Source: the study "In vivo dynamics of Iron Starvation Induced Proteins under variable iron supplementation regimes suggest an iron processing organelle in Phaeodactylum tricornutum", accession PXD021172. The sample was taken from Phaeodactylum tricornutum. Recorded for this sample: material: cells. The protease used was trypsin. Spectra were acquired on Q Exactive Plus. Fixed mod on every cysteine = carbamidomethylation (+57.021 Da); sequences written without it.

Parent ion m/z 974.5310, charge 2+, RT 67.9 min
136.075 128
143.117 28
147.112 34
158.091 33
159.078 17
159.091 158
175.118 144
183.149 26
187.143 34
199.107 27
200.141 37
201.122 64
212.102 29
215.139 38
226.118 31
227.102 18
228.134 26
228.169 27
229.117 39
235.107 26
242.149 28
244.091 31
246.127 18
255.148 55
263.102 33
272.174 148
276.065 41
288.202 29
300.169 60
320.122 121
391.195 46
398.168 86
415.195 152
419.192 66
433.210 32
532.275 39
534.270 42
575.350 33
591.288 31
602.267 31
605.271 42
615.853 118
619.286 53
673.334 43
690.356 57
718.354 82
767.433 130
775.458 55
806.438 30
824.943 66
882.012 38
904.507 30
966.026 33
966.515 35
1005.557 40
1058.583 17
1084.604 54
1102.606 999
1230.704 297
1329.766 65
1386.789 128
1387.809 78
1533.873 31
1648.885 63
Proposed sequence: WLDFGVKPTETVSSLLR [0.99]
Calculated mass: 1947.0466 Da; Error: +0.5 ppm; Explained intensity: 75%; Backbone bonds with an ion: 12 of 16; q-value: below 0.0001; Protein match: Small ribosomal subunit protein bS16c (rps16, Q5D704); Location: 56-72; Residues whose order the peaks leave open: W1-L2, T11-V12, S13-L15
Peak annotations:
136.075 128 ?
143.117 28 ?
147.112 34 ?
158.091 33 y1-NH3
159.078 17 ?
159.091 158 immonium W
175.118 144 y1
183.149 26 ?
187.143 34 ?
199.107 27 PT internal
200.141 37 ?
201.122 64 TV internal
212.102 29 ?
215.139 38 ?
226.118 31 ?
227.102 18 ?
228.134 26 ?
228.169 27 VK internal
229.117 39 LD internal
235.107 26 DF-CO internal
242.149 28 ?
244.091 31 ?
246.127 18 ?
255.148 55 ?
263.102 33 DF internal
272.174 148 a2
276.065 41 ?
288.202 29 y2
300.169 60 b2
320.122 121 DFG internal
391.195 46 ?
398.168 86 ?
415.195 152 b3
419.192 66 DFGV internal
433.210 32 LDFG internal
532.275 39 ?
534.270 42 ?
575.350 33 y5
591.288 31 a5
602.267 31 ?
605.271 42 ?
615.853 118 y11++
619.286 53 b5
673.334 43 ?
690.356 57 a6
718.354 82 b6
767.433 130 y14++
775.458 55 y7
806.438 30 ?
824.943 66 y15++
882.012 38 ?
904.507 30 y8
966.026 33 ?
966.515 35 ?
1005.557 40 y9
1058.583 17 ?
1084.604 54 y10-H2O
1102.606 999 y10
1230.704 297 y11
1329.766 65 y12
1386.789 128 y13
1387.809 78 ?
1533.873 31 y14
1648.885 63 y15